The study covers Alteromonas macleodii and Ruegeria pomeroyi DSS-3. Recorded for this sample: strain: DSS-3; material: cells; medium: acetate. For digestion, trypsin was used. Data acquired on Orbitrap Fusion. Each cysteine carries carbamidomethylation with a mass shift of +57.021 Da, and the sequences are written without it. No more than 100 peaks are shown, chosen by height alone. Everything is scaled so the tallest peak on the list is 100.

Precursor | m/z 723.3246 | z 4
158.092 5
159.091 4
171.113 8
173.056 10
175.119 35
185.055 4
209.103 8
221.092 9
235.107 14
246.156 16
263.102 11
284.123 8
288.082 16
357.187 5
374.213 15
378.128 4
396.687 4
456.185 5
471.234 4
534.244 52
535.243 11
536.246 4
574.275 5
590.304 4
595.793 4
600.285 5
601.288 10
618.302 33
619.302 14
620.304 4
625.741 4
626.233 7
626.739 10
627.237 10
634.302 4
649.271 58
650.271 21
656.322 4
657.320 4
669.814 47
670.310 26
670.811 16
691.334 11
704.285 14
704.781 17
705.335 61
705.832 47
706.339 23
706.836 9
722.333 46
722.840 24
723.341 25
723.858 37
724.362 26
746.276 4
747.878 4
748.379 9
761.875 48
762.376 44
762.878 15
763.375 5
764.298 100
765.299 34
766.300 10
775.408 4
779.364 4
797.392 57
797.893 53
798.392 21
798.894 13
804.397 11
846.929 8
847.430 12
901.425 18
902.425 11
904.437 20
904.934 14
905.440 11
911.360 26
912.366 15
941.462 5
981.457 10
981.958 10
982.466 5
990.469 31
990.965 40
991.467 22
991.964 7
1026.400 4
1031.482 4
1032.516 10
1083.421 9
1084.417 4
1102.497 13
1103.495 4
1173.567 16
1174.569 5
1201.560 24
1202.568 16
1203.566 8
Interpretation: RQMTTPADSNVHALAVDGDFDDCQAR (0.99)
Mods: only the fixed ones
Molecular formula: C117H184N38O44S2
Calculated monoisotopic mass: 2889.2770 Da
Precursor mass error: -2.7 ppm
Bonds covered: 18 of 25
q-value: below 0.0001
Precursor neutral mass: 2889.269 Da
Residues whose order the peaks leave open: R1-T5, P6-D8, S9-N10
Assignments: {"158.092": "y1-NH3", "171.113": "internal-AV", "173.056": "internal-DG", "175.119": "y1", "209.103": "internal-HA", "235.107": "internal-DF-CO", "246.156": "y2", "263.102": "internal-DF", "284.123": "internal-PAD", "288.082": "internal-DGD", "357.187": "y3-NH3", "374.213": "y3", "378.128": "internal-DFD", "456.185": "y7++", "534.244": "y4", "535.243": "y4 isotope", "536.246": "y4 2nd isotope", "590.304": "a5", "600.285": "b5-H2O", "601.288": "b11++", "618.302": "b5", "619.302": "b5 isotope", "620.304": "b5 2nd isotope", "649.271": "y5", "650.271": "y5 isotope", "669.814": "b12++", "670.310": "b12++ isotope", "670.811": "b12++ 2nd isotope", "705.335": "b13++", "705.832": "b13++ isotope", "706.339": "b13++ 2nd isotope", "706.836": "b13++ 3rd isotope", "746.276": "y6-H2O", "761.875": "b14++", "762.376": "b14++ isotope", "762.878": "b14++ 2nd isotope", "763.375": "b14++ 3rd isotope", "764.298": "y6", "765.299": "y6 isotope", "766.300": "y6 2nd isotope", "797.392": "b15++", "797.893": "b15++ isotope", "798.392": "b15++ 2nd isotope", "798.894": "b15++ 3rd isotope", "846.929": "b16++", "847.430": "b16++ isotope", "901.425": "b8", "902.425": "b8 isotope", "904.437": "b17++", "904.934": "b17++ isotope", "905.440": "b17++ 2nd isotope", "911.360": "y7", "912.366": "y7 isotope", "981.457": "b19-H2O++", "981.958": "b19-H2O++ isotope", "982.466": "b19-H2O++ 2nd isotope", "990.469": "b19++", "990.965": "b19++ isotope", "991.467": "b19++ 2nd isotope", "991.964": "b19++ 3rd isotope", "1026.400": "y8", "1083.421": "y9", "1084.417": "y9 isotope", "1102.497": "b10", "1103.495": "b10 isotope", "1173.567": "a11", "1174.569": "a11 isotope", "1201.560": "b11", "1202.568": "b11 isotope", "1203.566": "b11 2nd isotope"}